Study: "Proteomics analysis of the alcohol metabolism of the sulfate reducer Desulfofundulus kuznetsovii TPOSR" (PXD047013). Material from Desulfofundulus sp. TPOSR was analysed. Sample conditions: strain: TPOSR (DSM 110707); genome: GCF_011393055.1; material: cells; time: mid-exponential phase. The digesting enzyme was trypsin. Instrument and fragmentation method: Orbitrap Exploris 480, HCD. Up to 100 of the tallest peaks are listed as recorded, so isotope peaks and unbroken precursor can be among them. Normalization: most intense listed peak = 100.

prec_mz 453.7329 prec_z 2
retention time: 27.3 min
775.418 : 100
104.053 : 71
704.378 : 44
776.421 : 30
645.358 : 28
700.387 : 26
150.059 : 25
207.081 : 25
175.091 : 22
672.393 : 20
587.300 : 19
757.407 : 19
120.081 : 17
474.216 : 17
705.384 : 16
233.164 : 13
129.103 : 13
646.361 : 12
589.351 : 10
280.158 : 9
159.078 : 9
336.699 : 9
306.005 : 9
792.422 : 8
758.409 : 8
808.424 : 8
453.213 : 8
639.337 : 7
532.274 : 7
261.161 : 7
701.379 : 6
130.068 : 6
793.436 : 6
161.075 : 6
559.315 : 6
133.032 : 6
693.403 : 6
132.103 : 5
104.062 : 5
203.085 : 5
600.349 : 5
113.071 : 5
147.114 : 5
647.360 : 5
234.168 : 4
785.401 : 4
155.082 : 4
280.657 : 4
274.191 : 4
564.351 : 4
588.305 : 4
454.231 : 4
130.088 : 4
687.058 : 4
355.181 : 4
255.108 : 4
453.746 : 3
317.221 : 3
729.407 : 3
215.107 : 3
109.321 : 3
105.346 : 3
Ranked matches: {"MADRILGM": 0.99}
Modified residues: none
Molecular formula: C37H67N11O11S2
Precursor mass error: +5.5 ppm
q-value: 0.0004
Neutral mass: 905.451 Da
Cleavage: one end was not made by the enzyme
Residues whose order the peaks leave open: none
Marked peaks: y1 = 150.06 | y2 = 207.08 | y5 = 589.35 | y6 = 704.38 | y7 = 775.42 | b2 = 203.09 | b4 = 474.22 | b5 = 587.30 | b6 = 700.39 | b7 = 757.41 | a2 = 175.09 | a6 = 672.39 | a7 = 729.41 | imm(M) = 104.05 | b5 13C = 588.31 | y6 13C = 705.38 | b7 13C = 758.41 | y7 13C = 776.42